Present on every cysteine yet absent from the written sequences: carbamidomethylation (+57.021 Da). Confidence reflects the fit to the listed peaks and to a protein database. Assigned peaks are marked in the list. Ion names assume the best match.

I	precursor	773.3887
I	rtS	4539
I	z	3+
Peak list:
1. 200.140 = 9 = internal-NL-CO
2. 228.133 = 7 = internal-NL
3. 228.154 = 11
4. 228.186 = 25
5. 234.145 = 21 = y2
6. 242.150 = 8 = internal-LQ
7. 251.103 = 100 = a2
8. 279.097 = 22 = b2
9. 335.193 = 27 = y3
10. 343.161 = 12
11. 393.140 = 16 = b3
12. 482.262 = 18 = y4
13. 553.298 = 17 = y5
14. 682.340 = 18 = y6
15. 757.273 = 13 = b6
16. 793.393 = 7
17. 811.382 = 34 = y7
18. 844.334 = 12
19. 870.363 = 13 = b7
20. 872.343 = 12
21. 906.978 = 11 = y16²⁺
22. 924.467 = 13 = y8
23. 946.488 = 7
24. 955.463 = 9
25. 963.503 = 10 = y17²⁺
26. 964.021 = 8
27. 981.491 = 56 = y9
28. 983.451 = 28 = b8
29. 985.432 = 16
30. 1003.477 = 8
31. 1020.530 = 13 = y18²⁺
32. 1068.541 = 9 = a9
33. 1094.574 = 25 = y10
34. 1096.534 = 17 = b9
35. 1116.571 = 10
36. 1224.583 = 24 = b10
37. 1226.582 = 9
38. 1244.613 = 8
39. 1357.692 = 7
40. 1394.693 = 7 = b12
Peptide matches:
#1 DYNLNDILLQLGIEEAFTSK, carrying a sodium ion in place of a proton (+21.982 Da) at an undetermined site (prob. 0.90)
From protein: Alpha-1-antichymotrypsin (SERPINA3, P01011)
Protein's organism: Homo sapiens

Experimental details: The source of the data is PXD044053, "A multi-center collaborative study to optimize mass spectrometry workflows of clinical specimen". Organism(s): Homo sapiens. Pooled plasma or CSF digested with lab-specific protocols (in-gel, in-solution, SP3, PreOmics kits; trypsin or LysC-trypsin), iRT peptides spiked; nano/micro-flow LC on Orbitrap (Exploris, Q Exactive HF/HF-X) or timsTOF, DDA and DIA, ten replicates per setup. The digesting enzyme was trypsin. For these spectra the fragmentation method was HCD.